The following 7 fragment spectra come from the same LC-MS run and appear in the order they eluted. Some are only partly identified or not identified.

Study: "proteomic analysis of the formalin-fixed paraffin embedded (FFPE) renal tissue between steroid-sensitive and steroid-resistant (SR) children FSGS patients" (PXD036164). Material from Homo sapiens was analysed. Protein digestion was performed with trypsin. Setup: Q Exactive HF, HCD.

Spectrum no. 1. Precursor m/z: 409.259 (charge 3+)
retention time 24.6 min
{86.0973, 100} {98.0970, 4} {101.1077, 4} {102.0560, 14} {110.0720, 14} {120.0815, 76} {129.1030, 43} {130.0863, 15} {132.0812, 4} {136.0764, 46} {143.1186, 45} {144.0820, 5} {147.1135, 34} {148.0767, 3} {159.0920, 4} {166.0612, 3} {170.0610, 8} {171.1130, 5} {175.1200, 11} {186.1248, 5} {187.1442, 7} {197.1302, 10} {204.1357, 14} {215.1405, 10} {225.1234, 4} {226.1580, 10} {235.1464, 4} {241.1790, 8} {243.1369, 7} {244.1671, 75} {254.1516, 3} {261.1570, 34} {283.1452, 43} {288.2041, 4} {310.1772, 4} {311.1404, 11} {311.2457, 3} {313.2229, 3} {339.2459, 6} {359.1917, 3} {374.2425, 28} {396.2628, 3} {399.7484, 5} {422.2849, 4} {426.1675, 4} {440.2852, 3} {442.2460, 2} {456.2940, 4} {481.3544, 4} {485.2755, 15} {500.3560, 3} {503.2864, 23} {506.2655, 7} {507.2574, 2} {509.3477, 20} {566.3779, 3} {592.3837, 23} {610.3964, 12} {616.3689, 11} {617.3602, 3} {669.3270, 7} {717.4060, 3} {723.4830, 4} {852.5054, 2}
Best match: GIK[Methyl]PVTLELGGK
Probability: 85%
Fragment assignments: y1 (147.1135), y2 (204.1357), y3 (261.1570), y4 (374.2425), y5 (503.2864), y6 (616.3689), y7 (717.4060), b2 (171.1130), b3 (313.2229), b5 (509.3477), b6 (610.3964), b7 (723.4830), y1-18 (129.1030), y1-17 (130.0863), y2-18 (186.1248), y5-18 (485.2755), y5-18^2+ (243.1369), b4-17^2+ (197.1302), b6-18 (592.3837), a2 (143.1186), a5 (481.3544), int(TL-28) (187.1442), int(TL) (215.1405), Imm-L/I (86.0973), Imm-K (101.1077), Imm-E (102.0560)

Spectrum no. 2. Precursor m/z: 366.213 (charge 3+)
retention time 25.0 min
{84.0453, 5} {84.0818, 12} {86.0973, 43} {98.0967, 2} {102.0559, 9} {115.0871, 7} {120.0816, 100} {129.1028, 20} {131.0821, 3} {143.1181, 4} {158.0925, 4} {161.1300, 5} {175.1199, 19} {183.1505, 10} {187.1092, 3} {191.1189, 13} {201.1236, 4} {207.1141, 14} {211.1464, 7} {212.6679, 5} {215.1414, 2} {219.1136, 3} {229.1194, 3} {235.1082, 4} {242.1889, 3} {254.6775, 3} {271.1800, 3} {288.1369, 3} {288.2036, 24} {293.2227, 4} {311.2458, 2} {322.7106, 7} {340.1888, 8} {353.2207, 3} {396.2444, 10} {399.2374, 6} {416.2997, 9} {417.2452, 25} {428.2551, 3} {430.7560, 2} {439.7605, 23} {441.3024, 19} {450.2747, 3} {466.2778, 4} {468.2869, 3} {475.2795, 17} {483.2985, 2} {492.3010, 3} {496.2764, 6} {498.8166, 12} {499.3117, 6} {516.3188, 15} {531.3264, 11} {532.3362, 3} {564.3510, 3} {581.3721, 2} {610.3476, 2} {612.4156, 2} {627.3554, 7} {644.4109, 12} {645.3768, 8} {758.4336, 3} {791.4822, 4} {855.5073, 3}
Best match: not identified

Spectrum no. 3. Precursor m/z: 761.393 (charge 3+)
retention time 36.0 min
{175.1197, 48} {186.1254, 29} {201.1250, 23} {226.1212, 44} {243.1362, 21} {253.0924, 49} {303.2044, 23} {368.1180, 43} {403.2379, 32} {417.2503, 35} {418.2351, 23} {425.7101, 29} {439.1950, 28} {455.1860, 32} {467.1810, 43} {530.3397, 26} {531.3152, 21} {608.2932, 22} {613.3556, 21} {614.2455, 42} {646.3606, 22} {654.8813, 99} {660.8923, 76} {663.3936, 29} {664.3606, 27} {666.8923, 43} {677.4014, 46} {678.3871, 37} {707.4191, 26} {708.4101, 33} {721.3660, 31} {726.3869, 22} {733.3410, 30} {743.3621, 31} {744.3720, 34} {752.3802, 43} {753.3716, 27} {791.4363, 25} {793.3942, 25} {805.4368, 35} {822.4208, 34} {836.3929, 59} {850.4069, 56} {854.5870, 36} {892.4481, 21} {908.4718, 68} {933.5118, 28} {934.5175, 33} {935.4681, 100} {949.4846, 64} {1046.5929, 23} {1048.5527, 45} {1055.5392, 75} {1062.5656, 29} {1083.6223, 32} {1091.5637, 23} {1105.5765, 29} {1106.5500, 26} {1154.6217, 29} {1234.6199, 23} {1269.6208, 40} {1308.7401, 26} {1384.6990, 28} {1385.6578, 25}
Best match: LGEH[Carbamidomethyl]NIEVLEGNEQFINAAK
Probability: 25%
Alternative assignments: [Carbamidomethyl]-LGEHNIEVLEGNEQFINAAK (10%)
Positional isomers that this scan does not fully resolve.
Fragment assignments under the best match: y4 (403.2379), y6 (663.3936), y7 (791.4363), y10 (1091.5637), b5 (608.2932), b6 (721.3660), b7 (850.4069), b7^2+ (425.7101), b8 (949.4846), b9 (1062.5656), y2-17 (201.1250), y6-17 (646.3606), a7 (822.4208)

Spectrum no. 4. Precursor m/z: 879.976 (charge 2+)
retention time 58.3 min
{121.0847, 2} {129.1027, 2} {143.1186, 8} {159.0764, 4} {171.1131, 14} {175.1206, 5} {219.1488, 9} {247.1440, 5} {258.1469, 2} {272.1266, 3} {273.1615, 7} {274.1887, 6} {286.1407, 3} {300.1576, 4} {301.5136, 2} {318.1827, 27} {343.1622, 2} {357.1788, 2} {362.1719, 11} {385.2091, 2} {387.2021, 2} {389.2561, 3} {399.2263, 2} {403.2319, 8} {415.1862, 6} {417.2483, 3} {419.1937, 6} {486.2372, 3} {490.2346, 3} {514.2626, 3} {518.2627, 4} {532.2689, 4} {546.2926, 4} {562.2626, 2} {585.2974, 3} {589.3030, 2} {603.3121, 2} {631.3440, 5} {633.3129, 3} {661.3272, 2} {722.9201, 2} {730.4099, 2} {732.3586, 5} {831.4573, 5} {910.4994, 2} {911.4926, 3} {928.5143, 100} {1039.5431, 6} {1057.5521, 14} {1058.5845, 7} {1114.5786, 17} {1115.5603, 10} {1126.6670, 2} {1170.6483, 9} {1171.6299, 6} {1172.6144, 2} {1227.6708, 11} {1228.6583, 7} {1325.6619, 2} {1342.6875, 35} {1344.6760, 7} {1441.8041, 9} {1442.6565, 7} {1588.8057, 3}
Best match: AVFVD[Carbamidomethyl]LEPTVIDEVR
Probability: 60%
Alternative assignments: AVFVDLE[Carbamidomethyl]PTVIDEVR (10%)
Positional isomers that this scan does not fully resolve.
Fragment assignments under the best match: y1 (175.1206), y2 (274.1887), y3 (403.2319), y4 (518.2627), y5 (631.3440), y6 (730.4099), y7 (831.4573), y8 (928.5143), y9 (1057.5521), y10 (1170.6483), y11 (1342.6875), y13 (1588.8057), b2 (171.1131), b3 (318.1827), b4 (417.2483), b5 (589.3030), y8-18 (910.4994), y8-17 (911.4926), y9-18 (1039.5431), y11-17 (1325.6619), a2 (143.1186), a4 (389.2561), int(VF-28) (219.1488), int(VF) (247.1440), int(D[Carbamidomethyl]L-28) (258.1469), int(VD[Carbamidomethyl]) (272.1266), int(D[Carbamidomethyl]L) (286.1407), int(VD[Carbamidomethyl]L) (385.2091), int(D[Carbamidomethyl]LE) (415.1862), int(FVD[Carbamidomethyl]) (419.1937)

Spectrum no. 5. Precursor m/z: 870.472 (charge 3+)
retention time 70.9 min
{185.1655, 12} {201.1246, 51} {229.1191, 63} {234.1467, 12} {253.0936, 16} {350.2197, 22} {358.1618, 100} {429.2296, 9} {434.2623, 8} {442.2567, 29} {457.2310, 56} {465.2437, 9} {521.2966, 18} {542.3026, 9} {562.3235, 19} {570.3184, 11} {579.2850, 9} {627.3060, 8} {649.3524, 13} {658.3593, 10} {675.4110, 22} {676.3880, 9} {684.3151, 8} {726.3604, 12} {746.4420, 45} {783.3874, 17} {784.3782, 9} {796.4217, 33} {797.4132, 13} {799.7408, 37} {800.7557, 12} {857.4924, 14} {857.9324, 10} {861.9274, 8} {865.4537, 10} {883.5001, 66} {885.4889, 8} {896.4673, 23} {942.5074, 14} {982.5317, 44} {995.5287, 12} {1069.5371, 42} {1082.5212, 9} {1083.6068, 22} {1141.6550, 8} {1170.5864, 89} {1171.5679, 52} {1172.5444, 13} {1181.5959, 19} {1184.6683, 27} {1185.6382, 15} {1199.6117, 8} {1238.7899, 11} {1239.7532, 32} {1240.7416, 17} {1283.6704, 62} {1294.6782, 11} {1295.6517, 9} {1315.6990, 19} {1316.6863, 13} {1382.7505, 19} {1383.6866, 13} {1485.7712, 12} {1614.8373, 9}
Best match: no reliable match

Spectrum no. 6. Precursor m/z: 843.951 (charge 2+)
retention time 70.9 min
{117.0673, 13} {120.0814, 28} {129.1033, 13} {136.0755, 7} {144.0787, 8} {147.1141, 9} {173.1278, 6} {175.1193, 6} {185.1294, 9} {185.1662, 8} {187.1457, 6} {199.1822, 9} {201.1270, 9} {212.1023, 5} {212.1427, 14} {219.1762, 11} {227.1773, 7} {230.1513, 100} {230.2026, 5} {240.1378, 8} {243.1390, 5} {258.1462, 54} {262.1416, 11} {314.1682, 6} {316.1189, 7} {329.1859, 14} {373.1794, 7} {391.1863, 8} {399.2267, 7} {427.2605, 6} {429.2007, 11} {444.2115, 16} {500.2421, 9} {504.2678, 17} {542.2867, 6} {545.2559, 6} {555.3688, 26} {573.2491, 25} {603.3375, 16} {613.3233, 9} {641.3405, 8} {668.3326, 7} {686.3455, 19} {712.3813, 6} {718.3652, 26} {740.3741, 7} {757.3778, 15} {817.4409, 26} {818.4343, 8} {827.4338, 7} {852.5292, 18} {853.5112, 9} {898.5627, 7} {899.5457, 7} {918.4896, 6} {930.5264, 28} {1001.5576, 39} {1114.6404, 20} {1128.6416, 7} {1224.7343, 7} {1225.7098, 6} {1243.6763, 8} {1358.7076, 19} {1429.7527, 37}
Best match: [Carbamidomethyl]-SLADELALVDVLEDK
Probability: 65%
Fragment assignments: y1 (147.1141), y2 (262.1416), y3 (391.1863), y4 (504.2678), y5 (603.3375), y6 (718.3652), y7 (817.4409), y8 (930.5264), y9 (1001.5576), y10 (1114.6404), y11 (1243.6763), y12 (1358.7076), y13 (1429.7527), b2 (258.1462), b3 (329.1859), b4 (444.2115), b5 (573.2491), b6 (686.3455), b7 (757.3778), y1-18 (129.1033), y3-18 (373.1794), b2-18 (240.1378), b6-18 (668.3326), a1 (117.0673), a2 (230.1513), a5 (545.2559), int(LA) (185.1294), int(ALVD) (399.2267), int(ELAL) (427.2605), int(LADE) (429.2007)

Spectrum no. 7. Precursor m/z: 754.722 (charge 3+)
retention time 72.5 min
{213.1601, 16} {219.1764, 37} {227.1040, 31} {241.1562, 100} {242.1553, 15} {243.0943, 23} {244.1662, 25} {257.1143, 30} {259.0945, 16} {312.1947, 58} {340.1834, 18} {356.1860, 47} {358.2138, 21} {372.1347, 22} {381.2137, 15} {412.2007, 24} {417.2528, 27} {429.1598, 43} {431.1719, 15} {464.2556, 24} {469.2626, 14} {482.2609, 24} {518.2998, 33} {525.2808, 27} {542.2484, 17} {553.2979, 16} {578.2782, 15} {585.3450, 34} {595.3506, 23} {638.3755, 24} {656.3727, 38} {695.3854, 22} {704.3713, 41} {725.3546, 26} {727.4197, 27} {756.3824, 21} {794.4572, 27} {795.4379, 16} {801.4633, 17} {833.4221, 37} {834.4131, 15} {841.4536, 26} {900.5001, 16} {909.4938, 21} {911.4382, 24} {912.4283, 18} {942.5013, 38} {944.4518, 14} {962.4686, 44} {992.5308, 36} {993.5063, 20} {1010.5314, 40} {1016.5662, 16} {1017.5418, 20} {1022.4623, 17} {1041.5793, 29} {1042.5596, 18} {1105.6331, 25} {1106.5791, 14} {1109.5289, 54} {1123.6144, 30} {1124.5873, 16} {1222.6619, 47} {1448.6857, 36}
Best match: [Formyl]-IVASTLSNPELFEEWTGNVK
Probability: 40%
Fragment assignments: y4 (417.2528), y5 (518.2998), y6 (704.3713), y7 (833.4221), y8 (962.4686), y9 (1109.5289), y12 (1448.6857), b2 (241.1562), b3 (312.1947), y8-18 (944.4518), b4-18 (381.2137), b5-18 (482.2609), b6-18 (595.3506), a2 (213.1601)